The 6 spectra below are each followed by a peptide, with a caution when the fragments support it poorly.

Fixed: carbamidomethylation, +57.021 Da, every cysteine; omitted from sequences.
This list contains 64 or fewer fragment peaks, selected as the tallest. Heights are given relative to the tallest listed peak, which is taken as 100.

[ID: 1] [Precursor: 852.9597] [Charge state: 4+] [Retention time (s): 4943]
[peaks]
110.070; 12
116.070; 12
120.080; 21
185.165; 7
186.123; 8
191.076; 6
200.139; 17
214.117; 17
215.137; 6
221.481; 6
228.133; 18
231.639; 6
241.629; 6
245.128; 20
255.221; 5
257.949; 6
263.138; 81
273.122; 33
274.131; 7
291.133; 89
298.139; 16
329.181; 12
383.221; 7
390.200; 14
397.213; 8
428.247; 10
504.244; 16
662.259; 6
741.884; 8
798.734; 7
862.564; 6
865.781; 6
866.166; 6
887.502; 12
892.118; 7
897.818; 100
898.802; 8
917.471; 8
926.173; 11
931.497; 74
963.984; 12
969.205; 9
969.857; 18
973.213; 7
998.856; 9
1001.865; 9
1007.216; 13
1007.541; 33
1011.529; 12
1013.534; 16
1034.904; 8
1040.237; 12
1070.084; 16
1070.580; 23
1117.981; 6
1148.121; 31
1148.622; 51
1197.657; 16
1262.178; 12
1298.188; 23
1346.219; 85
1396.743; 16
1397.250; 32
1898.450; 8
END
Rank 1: [Acetyl]-TFVNITPAEVGVLVGKDRSSFYVNGLTLGGQK 0.90
Formula: C154H246N40O47
Measured neutral mass: 3407.810 Da
Annotated peaks:
  116.070 a1+
  120.080 immonium F
  186.123 int. GK
  200.139 int. NI-CO
  214.117 int. VN
  215.137 int. IT
  228.133 int. NI
  263.138 a2+
  273.122 b2-H2O+
  291.133 b2+
  298.139 int. PAE
  329.181 int. NIT
  390.200 b3+
  428.247 int. VNIT
  504.244 b4+
  887.502 y9+
  897.818 y26+++
  931.497 y27+++
  969.205 y28+++
  969.857 b27+++
  1007.216 y29+++
  1007.541 b28+++
  1013.534 b19++
  1040.237 y30+++
  1070.084 y20++
  1070.580 y20++ iso1
  1148.121 y22++
  1148.622 y22++ iso1
  1197.657 y23++
  1262.178 y24++
  1346.219 y26++
  1396.743 y27++
  1397.250 y27++ iso1

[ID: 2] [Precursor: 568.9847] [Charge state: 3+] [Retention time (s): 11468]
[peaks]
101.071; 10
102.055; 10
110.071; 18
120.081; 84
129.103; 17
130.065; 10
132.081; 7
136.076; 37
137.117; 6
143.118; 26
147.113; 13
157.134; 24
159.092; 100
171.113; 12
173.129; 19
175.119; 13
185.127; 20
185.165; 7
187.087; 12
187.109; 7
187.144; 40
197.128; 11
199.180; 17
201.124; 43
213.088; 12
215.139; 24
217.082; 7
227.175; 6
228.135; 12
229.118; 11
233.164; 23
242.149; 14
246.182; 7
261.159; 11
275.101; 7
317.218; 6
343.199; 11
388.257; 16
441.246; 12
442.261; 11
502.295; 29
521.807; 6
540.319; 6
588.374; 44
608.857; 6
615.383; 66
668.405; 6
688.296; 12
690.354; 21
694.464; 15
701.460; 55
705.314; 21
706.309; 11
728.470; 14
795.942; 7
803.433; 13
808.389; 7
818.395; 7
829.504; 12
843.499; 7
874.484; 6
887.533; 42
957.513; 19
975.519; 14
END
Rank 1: IFN[Deamidated]TNNLWISLAAVK 0.40 or IFNTNN[Deamidated]LWISLAAVK 0.35 or IFNTN[Deamidated]NLWISLAAVK 0.25
Measured neutral mass: 1703.932 Da
Annotated peaks (top candidate):
  120.081 immonium F
  129.103 y1-H2O+
  147.113 y1+
  159.092 immonium W
  233.164 a2+
  242.149 int. AAV
  246.182 y2+
  261.159 b2+
  317.218 y3+
  343.199 int. SLAA
  388.257 y4+
  588.374 y6+
  688.296 b6-NH3+
  701.460 y7+
  705.314 b6+
  818.395 b7+
  887.533 y8+

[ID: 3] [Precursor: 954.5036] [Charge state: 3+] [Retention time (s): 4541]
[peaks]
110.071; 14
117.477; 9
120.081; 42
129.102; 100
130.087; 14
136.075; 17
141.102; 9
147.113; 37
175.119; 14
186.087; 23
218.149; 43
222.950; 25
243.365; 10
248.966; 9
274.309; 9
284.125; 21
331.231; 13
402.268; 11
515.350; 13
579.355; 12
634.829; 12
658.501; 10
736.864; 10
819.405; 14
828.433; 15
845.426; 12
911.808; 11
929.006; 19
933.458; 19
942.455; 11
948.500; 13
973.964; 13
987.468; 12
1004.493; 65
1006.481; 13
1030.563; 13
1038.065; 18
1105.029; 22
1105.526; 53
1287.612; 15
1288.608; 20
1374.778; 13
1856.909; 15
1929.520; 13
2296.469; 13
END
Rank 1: KLGNNCVFAPADVTSEKDVQTALALAK isolated at M+1 0.90
Formula: C124H206N34O41S
Measured neutral mass: 2860.489 Da (M+1 peak)
Annotated peaks:
  120.081 immonium F
  129.102 y1-H2O+
  130.087 y1-NH3+
  141.102 b3-H2O++
  147.113 y1+
  218.149 y2+
  284.125 int. PAD
  331.231 y3+
  402.268 y4+
  515.350 y5+
  579.355 y11++
  929.006 y18++
  933.458 b8+
  948.500 parent-NH3+++
  973.964 b18++
  987.468 b9-NH3+
  1004.493 b9+
  1038.065 y20++
  1287.612 b12+
  1288.608 b12+ iso1

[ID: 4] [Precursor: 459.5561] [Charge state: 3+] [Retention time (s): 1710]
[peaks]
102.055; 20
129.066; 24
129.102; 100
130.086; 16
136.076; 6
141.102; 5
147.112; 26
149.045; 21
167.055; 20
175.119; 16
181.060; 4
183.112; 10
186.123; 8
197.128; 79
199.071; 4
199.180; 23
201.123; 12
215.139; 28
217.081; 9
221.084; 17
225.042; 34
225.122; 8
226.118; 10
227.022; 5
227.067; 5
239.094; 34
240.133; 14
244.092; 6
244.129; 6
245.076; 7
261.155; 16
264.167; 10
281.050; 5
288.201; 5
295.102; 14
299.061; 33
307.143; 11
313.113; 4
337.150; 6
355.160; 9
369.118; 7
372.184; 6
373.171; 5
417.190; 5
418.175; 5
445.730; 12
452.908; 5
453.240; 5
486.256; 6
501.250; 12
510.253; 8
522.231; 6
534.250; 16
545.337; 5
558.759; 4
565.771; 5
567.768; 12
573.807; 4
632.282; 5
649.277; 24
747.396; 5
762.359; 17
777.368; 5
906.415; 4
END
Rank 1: EIN[Deamidated]EKIDGSENK 0.99
Formula: C56H93N15O25
Measured neutral mass: 1375.646 Da
Annotated peaks:
  102.055 a1+
  129.102 y1-H2O+
  130.086 y1-NH3+
  147.112 y1+
  215.139 a2+
  225.122 b2-H2O+
  244.129 y2-NH3+
  261.155 y2+
  372.184 y3-H2O+
  373.171 y3-NH3+
  445.730 y8++
  486.256 int. IN[Deamidated]EK
  501.250 y9-H2O++
  510.253 y9++
  534.250 y5+
  558.759 b10++
  567.768 y10++
  649.277 y6+
  762.359 y7+

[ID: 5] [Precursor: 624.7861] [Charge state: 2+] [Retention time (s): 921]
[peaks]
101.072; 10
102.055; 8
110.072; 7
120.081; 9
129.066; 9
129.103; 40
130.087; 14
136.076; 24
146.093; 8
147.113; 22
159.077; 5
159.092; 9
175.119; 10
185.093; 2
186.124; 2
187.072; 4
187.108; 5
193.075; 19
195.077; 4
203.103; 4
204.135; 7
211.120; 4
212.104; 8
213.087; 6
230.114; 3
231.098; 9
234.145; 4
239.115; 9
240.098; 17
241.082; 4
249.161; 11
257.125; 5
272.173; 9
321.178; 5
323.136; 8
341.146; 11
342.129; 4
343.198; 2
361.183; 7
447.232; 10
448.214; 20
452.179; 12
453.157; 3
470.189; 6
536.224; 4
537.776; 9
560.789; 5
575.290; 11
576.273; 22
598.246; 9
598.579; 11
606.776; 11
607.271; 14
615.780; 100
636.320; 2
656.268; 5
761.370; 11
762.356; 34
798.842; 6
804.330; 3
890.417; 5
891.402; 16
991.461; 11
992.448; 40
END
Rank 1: QQTEWQSGQ[Deamidated]R 0.95
Formula: C51H77N17O20
Measured neutral mass: 1247.558 Da
Annotated peaks:
  101.072 a1+
  102.055 immonium E
  159.077 int. GQ[Deamidated]-CO
  159.092 immonium W
  175.119 y1+
  187.072 int. GQ[Deamidated]
  203.103 int. TE-CO
  212.104 int. QT-H2O
  213.087 int. TE-H2O
  230.114 int. QT
  231.098 int. TE
  239.115 b2-H2O+
  240.098 b2-NH3+
  257.125 b2+
  341.146 b3-NH3+
  361.183 y3+
  448.214 y4+
  470.189 b4-NH3+
  576.273 y5+
  615.780 parent-H2O++
  656.268 b5-NH3+
  762.356 y6+
  891.402 y7+
  992.448 y8+

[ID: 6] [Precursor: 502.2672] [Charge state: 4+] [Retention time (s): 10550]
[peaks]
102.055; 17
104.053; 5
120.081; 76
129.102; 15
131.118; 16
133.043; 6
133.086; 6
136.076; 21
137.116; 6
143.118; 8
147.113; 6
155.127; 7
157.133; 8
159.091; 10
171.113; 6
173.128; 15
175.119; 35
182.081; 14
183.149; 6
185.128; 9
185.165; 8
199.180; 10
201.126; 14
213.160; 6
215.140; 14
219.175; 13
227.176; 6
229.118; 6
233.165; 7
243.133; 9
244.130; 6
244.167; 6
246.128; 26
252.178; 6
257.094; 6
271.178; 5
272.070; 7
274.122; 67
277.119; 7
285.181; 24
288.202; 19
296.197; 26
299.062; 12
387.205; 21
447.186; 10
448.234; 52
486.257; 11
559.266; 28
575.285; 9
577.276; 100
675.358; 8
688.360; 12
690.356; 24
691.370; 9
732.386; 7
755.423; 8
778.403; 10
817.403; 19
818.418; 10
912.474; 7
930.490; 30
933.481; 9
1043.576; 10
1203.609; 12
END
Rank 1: LCLPSFDKLELLECIR 0.99
Formula: C89H148N22O26S2
Measured neutral mass: 2005.040 Da
Annotated peaks:
  102.055 immonium E
  120.081 immonium F
  133.043 immonium C(cam)
  175.119 y1+
  199.180 int. LL-CO
  215.140 int. LE-CO
  227.176 int. LL
  243.133 int. LE
  244.130 int. DK
  246.128 a2+
  271.178 y2-NH3+
  274.122 b2+
  288.202 y2+
  387.205 b3+
  447.186 int. PSFD
  448.234 y3+
  486.257 int. DKLE
  559.266 y4-H2O+
  575.285 int. PSFDK
  577.276 y4+
  690.356 y5+
  1203.609 b10+

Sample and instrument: organism=Homo sapiens. Proteolysis was carried out with trypsin. The fragmentation method was HCD.